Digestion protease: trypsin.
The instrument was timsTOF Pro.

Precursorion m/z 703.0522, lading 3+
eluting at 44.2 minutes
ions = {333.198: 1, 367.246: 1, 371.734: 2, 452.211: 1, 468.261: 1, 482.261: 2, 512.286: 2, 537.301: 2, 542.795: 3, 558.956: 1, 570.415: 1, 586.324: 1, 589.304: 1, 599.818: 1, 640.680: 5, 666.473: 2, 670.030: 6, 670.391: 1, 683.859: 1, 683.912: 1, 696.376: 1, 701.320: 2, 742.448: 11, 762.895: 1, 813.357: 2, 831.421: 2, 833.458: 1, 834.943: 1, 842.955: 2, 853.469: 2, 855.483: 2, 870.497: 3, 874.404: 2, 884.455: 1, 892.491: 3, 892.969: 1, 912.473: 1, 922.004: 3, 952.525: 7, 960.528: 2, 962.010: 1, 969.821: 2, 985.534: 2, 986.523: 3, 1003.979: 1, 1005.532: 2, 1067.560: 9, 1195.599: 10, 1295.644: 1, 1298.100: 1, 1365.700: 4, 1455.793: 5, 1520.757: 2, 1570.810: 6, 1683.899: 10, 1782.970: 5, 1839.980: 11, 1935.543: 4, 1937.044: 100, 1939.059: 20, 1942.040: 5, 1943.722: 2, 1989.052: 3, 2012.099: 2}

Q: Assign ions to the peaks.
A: internal PGVID (482.261); b10^2 (512.286); y10^2 (542.795); y11^2 (586.324); y19^3 (670.030); y7 (742.448); y15-H2O^2 (833.458); y8-NH3 (853.469); y8 (870.497); y18-NH3^2 (960.528); y9 (985.534); b10-H2O (1005.532); y10-NH3 (1067.560); b13 (1365.700); y13 (1455.793); y14 (1570.810); y15 (1683.899); y16 (1782.970); y17 (1839.980); y18 (1937.044)

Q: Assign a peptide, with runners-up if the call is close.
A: VAPGVIDRQSVDQPVQTGLK (prob. 99%)